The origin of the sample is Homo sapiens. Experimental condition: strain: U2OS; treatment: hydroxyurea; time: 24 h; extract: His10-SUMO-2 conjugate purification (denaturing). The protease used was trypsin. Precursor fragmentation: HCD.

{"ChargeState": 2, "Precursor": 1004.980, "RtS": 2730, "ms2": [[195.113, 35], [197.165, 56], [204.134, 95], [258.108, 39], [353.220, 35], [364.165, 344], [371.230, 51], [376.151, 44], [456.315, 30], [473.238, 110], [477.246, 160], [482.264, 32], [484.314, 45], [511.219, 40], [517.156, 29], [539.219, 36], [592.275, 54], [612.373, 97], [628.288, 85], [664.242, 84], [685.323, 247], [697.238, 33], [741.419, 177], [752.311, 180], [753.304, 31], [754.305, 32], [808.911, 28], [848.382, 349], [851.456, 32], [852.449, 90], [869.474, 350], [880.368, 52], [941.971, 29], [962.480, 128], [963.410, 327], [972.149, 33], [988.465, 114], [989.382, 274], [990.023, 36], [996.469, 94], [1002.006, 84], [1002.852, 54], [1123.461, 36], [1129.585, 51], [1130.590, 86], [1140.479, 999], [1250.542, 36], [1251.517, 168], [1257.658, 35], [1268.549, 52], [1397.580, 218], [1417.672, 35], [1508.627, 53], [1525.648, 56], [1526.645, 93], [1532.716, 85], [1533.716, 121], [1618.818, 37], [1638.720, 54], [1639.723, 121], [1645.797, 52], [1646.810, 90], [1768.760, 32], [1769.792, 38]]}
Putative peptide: KIELQEQPYQC(+57.02)DIC(+57.02)GK 99%
Modifications: carbamidomethylation on C11 and carbamidomethylation on C14
Calculated mass: 2007.9394 Da
Matched intensity: 63%
Bond coverage: 11 of 15
Protein match: Zinc finger protein with KRAB and SCAN domains 5 (ZKSCAN5, Q9Y2L8)
Residues: 709-724
Residues whose order the peaks leave open: K1-E3, P8-Y9, G15-K16
Peak annotations: y9+ = 1140.479, b7+ = 869.474, y3+ = 364.165, y11+ = 1397.580, y6+ = 752.311, b6+ = 741.419, y10-NH3+ = 1251.517, y4+ = 477.246, b12+ M+1 = 1533.716, b5+ = 612.373, y2+ = 204.134, parent-NH3++ = 996.469, y12+ M+1 = 1526.645, b7-NH3+ = 852.449, b13+ M+1 = 1646.810, b12+ = 1532.716, internal PYQC(+57.02)D = 664.242, y12+ = 1525.648, y5+ = 592.275, y13+ = 1638.720, y12-NH3+ = 1508.627, b13+ = 1645.797, y10+ = 1268.549, y7+ = 880.368, b3+ = 371.230, b9+ = 1129.585, b4+ = 484.314, internal QE = 258.108, y10-H2O+ = 1250.542, y9-NH3+ = 1123.461, b11+ = 1417.672, b3-H2O+ = 353.220, b10+ = 1257.658, y12-H2O++ = 754.305, b7-H2O+ = 851.456, a4+ = 456.315